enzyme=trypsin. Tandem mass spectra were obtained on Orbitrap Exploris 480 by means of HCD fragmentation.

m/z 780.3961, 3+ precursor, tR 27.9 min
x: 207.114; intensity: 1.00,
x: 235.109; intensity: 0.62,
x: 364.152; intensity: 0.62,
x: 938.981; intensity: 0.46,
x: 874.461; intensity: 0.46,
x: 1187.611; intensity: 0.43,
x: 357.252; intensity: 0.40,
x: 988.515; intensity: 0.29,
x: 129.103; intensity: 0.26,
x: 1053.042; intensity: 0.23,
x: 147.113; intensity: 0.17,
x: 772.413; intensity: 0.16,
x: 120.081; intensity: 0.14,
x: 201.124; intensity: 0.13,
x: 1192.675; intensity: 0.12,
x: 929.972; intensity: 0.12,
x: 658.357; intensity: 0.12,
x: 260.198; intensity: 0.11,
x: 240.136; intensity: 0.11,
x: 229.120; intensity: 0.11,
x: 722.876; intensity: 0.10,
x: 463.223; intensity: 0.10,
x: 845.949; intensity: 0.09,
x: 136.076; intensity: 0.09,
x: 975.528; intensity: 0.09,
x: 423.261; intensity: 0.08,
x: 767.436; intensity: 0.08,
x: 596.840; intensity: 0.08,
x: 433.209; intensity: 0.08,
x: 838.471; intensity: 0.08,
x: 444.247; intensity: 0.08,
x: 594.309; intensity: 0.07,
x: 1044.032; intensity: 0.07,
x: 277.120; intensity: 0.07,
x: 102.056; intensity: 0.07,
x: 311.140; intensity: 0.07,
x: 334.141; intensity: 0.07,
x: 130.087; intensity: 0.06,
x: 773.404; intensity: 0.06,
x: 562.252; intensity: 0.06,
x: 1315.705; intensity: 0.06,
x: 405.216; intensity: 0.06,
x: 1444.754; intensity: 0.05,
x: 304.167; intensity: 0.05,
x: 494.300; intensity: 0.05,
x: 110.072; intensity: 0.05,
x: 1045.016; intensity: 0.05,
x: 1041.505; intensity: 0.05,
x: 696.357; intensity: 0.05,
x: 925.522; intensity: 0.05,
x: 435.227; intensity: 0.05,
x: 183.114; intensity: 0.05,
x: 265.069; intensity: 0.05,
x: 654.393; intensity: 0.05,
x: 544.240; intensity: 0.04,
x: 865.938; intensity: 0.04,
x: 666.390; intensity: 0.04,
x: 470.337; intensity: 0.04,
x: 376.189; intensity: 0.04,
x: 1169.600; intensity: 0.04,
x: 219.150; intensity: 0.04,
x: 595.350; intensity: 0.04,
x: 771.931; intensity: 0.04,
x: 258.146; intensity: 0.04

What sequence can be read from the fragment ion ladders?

A precursor at m/z 780.3961 with charge 3+ means a neutral mass of 2338.166 Da.

The y ladder begins at 19.018 (water plus a proton) and is read from the C-terminus:
y1 147.113: +128.095 = K
y2 260.198: +113.085 = L/I
y3 423.261: +163.063 = Y
y4 494.300: +71.039 = A
y5 595.350: +101.050 = T
y6 666.390: +71.040 = A
y7 767.436: +101.046 = T
y8 838.471: +71.035 = A
y9 975.528: +137.057 = H
y11 1187.611: +212.083 = a gap (could be D + P, in either order)
y12 1315.705: +128.094 = K
y13 1444.754: +129.049 = E
What remains between the final y ion and the whole peptide (MH+)? 894.42 = a stretch of undetermined residues

b ladder, starting at 1.007 for a proton, read from the N-terminus:
b2 235.109: +234.102 = a gap (could be A + Y, or F + S, or H + P, in either order)
b3 364.152: +129.043 = E
b4 463.223: +99.071 = V

The complement of y 1444.754 lies 432.20 from b 463.223: a stretch of undetermined residues

Result: <gap 234.102>EV<gap 432.20>EK<gap 212.083>HATATAYLK, incomplete where a mass is shown. Mass does not tell L from I, so L stands for either.

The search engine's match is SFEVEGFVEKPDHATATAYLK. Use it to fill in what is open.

- SF: calculated 234.100, observed 234.102
- EGFV: calculated 432.201, observed 432.20
- PD: calculated 212.080, observed 212.083
Calculated mass 2338.148 Da; observed 2338.166 Da.

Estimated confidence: near certain
Peak identities:
* 102.056 = Imm-E
* 110.072 = Imm-H
* 120.081 = Imm-F
* 129.103 = y1-H2O
* 130.087 = y1-NH3
* 136.076 = Imm-Y
* 147.113 = y1
* 201.124 = internal EV-CO
* 207.114 = a2
* 229.120 = internal EV
* 235.109 = b2
* 240.136 = internal EK-H2O
* 258.146 = internal EK
* 260.198 = y2
* 277.120 = internal FE
* 304.167 = internal GFV
* 334.141 = internal EGF
* 364.152 = b3
* 376.189 = internal FEV
* 423.261 = y3
* 433.209 = internal VEGF
* 435.227 = a4
* 463.223 = b4
* 494.300 = y4
* 594.309 = y11^2
* 595.350 = y5
* 658.357 = y12^2
* 666.390 = y6
* 722.876 = y13^2
* 767.436 = y7
* 772.413 = y14^2
* 838.471 = y8
* 845.949 = y15^2
* 865.938 = y16-NH3^2
* 874.461 = y16^2
* 929.972 = y17-H2O^2
* 938.981 = y17^2
* 975.528 = y9
* 988.515 = y18^2
* 1044.032 = y19-H2O^2
* 1053.042 = y19^2
* 1169.600 = y11-H2O
* 1187.611 = y11
* 1315.705 = y12
* 1444.754 = y13